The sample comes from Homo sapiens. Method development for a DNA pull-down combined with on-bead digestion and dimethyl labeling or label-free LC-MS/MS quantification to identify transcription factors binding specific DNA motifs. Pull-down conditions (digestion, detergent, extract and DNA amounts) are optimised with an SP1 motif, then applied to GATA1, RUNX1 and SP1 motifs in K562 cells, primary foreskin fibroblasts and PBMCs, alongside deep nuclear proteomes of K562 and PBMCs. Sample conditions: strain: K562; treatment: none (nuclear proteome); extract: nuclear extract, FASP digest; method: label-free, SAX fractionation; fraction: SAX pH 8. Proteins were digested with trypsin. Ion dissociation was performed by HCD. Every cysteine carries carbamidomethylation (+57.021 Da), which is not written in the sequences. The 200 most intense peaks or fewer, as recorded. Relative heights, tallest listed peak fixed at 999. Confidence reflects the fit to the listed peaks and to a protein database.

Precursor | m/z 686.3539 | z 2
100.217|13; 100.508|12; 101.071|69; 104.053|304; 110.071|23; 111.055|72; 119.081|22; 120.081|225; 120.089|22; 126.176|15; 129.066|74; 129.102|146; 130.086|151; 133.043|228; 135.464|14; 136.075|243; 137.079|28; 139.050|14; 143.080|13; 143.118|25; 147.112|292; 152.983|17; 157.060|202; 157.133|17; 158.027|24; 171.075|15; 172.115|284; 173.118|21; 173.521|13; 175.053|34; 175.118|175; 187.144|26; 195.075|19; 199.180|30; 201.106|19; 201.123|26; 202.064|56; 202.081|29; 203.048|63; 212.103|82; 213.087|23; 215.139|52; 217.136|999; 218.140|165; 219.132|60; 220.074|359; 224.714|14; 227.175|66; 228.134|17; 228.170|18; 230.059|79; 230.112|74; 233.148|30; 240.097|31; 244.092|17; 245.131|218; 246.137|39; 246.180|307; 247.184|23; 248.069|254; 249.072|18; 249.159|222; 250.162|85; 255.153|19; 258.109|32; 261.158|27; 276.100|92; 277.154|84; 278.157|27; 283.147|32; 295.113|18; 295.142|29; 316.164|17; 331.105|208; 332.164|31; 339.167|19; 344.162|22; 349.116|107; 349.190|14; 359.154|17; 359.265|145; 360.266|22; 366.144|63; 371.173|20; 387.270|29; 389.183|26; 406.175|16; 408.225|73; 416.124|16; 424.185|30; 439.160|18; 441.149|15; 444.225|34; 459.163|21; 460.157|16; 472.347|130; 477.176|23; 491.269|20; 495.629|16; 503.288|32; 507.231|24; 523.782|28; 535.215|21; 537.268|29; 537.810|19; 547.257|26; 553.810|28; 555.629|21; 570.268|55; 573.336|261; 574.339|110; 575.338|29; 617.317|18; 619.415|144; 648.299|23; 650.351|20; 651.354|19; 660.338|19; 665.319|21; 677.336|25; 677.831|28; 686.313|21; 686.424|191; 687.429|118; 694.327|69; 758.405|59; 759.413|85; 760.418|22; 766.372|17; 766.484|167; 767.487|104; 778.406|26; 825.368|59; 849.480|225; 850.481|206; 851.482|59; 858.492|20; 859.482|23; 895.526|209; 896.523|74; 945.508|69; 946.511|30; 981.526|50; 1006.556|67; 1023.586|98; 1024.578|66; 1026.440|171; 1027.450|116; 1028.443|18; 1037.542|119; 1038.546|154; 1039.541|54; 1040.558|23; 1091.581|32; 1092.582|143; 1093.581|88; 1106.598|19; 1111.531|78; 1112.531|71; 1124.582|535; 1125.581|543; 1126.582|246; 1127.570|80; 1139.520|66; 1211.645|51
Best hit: CSTQEFFLIVK - very strong
Modified residues: only the fixed ones; Monoisotopic mass: 1370.6904 Da; Precursor mass error: +2.1 ppm; Intensity explained: 29%; Organism: Homo sapiens; Measured neutral mass: 1370.693 Da
Fragment ions: 220.074 is a2; 246.180 is y2; 147.112 is y1; 248.069 is b2; 133.043 is a1; 120.081 is F immonium; 895.526 is y7; 331.105 is b3-H2O; 766.484 is y6; 130.086 is y1-NH3; 129.102 is y1-H2O; 359.265 is y3; 619.415 is y5; 472.347 is y4; 349.116 is b3; 767.487 is y6 13C; 1023.586 is y8; 230.059 is b2-H2O; 896.523 is y7 13C; 408.225 is FFL internal; 101.071 is Q immonium; 1006.556 is y8-NH3; 503.288 is y8-H2O++; 424.185 is EFF internal; 537.268 is EFFL internal; 677.831 is precursor-NH3++; 553.810 is y9-H2O++; 247.184 is y2 13C; 477.176 is b4; 360.266 is y3 13C; 459.163 is b4-H2O; 228.170 is y2-H2O; 249.072 is b2 13C; 359.154 is TQE internal; 406.175 is EFF-H2O internal